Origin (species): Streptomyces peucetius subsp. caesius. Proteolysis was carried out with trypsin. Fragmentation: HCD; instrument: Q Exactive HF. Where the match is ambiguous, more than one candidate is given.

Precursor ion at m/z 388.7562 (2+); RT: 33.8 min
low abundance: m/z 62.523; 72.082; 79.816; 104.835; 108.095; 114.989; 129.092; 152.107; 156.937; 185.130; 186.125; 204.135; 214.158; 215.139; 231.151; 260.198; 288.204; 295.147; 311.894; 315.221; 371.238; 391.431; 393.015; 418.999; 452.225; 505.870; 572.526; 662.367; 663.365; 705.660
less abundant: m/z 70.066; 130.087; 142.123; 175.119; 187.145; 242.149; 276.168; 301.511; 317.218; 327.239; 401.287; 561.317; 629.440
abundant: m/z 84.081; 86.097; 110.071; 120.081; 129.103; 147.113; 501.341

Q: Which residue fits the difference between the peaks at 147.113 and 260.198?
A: Observed 113.085, residue mass 113.084, matched to leucine or isoleucine (L/I).

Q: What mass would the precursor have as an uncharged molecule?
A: Multiplying (m/z − 1.00728) by 2 gives a neutral mass of 775.498 Da.

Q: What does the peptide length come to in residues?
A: Length: 7 residues.

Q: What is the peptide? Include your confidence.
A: FKLAGLK, probability 95%

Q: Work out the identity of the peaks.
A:
mz,ion
147.113,y1
260.198,y2
317.218,y3
501.341,y5
629.440,y6
315.221,y6++
276.168,b2
129.103,y1-H2O
130.087,y1-NH3
242.149,LAG internal
84.081,immonium K-NH3
86.097,immonium L/I
120.081,immonium F

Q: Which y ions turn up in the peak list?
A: y1, y2, y3, y5 and y6.